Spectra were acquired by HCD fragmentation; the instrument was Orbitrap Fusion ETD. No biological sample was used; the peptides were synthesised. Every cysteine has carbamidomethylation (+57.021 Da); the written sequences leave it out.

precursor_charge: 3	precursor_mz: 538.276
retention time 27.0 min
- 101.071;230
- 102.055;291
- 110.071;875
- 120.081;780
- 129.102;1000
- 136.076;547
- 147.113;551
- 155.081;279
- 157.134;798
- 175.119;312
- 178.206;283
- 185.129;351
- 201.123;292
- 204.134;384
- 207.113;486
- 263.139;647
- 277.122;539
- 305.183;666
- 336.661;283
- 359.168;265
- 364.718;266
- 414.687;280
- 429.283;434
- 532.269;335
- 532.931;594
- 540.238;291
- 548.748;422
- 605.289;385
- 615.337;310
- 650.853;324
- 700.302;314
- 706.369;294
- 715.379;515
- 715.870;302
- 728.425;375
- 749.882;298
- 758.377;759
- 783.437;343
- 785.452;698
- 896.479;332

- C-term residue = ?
  It is lysine (K).

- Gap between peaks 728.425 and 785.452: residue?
  The spacing comes out at 57.027. That corresponds to glycine (G), residue mass 57.021.

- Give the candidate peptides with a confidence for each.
  PGSSHSFQGPNLVTGK (0.99)

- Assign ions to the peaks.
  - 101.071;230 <Imm-Q>
- 102.055;291 <none>
- 110.071;875 <Imm-H>
- 120.081;780 <Imm-F>
- 129.102;1000 <y1-H2O>
- 136.076;547 <none>
- 147.113;551 <y1>
- 155.081;279 <b2>
- 157.134;798 <none>
- 175.119;312 <none>
- 178.206;283 <none>
- 185.129;351 <none>
- 201.123;292 <int VT>
- 204.134;384 <y2>
- 207.113;486 <none>
- 263.139;647 <none>
- 277.122;539 <b6++>
- 305.183;666 <y3>
- 336.661;283 <none>
- 359.168;265 <none>
- 364.718;266 <y7++>
- 414.687;280 <b8++>
- 429.283;434 <none>
- 532.269;335 <p-H2O+++>
- 532.931;594 <none>
- 540.238;291 <b11-NH3++>
- 548.748;422 <b11++>
- 605.289;385 <b12++>
- 615.337;310 <none>
- 650.853;324 <none>
- 700.302;314 <b7>
- 706.369;294 <none>
- 715.379;515 <none>
- 715.870;302 <none>
- 728.425;375 <y7>
- 749.882;298 <y15-NH3++>
- 758.377;759 <y15++>
- 783.437;343 <none>
- 785.452;698 <y8>
- 896.479;332 <y9-NH3>

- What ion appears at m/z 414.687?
  mz=414.687; ion=b8++; description=the first 8 residues (PGSSHSFQ), charge 2+

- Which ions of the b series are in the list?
  b2, b6, b7, b8, b11 and b12.